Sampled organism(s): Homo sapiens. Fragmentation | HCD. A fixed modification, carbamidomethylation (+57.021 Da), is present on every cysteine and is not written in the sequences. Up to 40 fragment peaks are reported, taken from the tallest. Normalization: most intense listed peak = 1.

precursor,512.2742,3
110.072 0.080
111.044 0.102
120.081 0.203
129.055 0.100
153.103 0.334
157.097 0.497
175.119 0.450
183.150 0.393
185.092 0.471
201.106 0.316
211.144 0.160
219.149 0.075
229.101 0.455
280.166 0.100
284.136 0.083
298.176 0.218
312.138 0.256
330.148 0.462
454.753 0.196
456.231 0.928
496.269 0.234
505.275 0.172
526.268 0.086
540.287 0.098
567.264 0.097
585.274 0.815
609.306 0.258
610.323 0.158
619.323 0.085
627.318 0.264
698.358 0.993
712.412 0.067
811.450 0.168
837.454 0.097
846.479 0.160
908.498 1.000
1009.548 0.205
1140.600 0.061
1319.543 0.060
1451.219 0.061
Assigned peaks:
mz,ion
175.12,y1 +R
456.23,y4 +GSH
585.27,y5 +E
698.36,y6 +L
811.45,y7 +I
908.50,y8 +P
454.75,y8^2
1009.55,y9 +T
505.28,y9^2
619.32,y11^2 +PM
185.09,b2 +SP
298.18,b3 +L
526.27,b5 +PM
627.32,b6 +T
837.45,b8 +PI
567.26,y5-H2O
284.14,y5-H2O^2
496.27,y9-H2O^2
280.17,b3-H2O
609.31,b6-H2O
157.10,a2
183.15,int. PL-CO
201.11,int. PM-CO
211.14,int. PL
229.10,int. PM
312.14,int. PMT-H2O
330.15,int. PMT
540.29,int. PLPMT
110.07,imm(H)
Plausible peptides:
1. SPLPMTPILEGSHR: high
Modifications: none | Elemental formula: C67H111N19O20S | Calculated monoisotopic mass: 1533.7973 Da | Error: +2.2 ppm | Explained intensity: 87% | Bonds covered: 9 of 13 | Precursor neutral mass: 1533.801 Da